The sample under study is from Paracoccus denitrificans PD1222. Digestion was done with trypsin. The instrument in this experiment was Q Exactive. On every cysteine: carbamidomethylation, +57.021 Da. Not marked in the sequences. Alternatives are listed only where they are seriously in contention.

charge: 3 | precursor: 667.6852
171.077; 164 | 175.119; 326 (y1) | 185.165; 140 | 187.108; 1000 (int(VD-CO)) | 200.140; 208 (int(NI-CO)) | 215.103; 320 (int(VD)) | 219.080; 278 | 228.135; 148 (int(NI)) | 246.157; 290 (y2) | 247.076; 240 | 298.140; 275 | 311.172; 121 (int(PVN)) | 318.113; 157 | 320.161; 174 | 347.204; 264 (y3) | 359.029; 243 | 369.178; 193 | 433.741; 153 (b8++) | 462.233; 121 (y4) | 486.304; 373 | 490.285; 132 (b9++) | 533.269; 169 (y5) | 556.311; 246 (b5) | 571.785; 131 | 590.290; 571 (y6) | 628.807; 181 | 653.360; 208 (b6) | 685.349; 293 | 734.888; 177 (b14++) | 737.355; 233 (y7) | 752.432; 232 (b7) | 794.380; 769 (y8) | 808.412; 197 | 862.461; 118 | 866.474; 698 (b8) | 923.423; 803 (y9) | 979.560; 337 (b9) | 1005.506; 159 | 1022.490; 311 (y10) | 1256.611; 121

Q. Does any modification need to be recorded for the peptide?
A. The answer is no.

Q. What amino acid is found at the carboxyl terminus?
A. Arginine, written R.

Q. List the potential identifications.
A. KNVVDPVNIVEGFGADTAR (99%)

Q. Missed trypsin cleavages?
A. The sequence shows 1: after K1.